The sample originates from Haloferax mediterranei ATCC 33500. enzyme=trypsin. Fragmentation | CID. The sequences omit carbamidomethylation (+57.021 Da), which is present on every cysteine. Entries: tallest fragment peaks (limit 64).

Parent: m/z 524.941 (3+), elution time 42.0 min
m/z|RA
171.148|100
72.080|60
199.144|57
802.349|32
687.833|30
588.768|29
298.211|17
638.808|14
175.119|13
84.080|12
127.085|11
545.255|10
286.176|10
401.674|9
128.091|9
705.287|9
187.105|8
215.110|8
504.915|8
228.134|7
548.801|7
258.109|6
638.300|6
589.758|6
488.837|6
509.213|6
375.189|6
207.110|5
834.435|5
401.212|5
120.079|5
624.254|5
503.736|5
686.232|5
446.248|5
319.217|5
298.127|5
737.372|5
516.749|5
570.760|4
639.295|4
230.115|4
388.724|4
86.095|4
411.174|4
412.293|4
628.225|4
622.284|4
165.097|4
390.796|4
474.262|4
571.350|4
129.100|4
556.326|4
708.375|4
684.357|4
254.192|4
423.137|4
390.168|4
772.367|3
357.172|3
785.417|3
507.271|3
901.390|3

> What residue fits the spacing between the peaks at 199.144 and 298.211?
They sit 99.067 apart, and that matches valine (V) (residue mass 99.068).

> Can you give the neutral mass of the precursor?
1571.801 Da. Working: subtract the proton mass 1.00728 from the m/z, then multiply by 3.

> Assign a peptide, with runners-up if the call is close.
- VVVVSSTVPDHYDR 0.99

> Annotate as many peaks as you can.
171.148,a2
72.080,Imm-V
199.144,b2
802.349,y6
687.833,y12²⁺
588.768,y10²⁺
298.211,b3
175.119,y1
545.255,y9²⁺
286.176,int VVS
401.674,y6²⁺
705.287,y5
638.300,y11²⁺
375.189,int VSST
737.372,y13²⁺
571.350,b6

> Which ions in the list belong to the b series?
b2, b3 and b6.

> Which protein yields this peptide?
Carboxypeptidase Q (iap, I3R2R8), residues 113 to 126.

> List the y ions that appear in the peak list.
y1, y5, y6, y9, y10, y11, y12 and y13.

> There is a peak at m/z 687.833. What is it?
The ion y12²⁺ gives the peak at m/z 687.833; it corresponds to the last 12 residues (VVSSTVPDHYDR), charge 2+.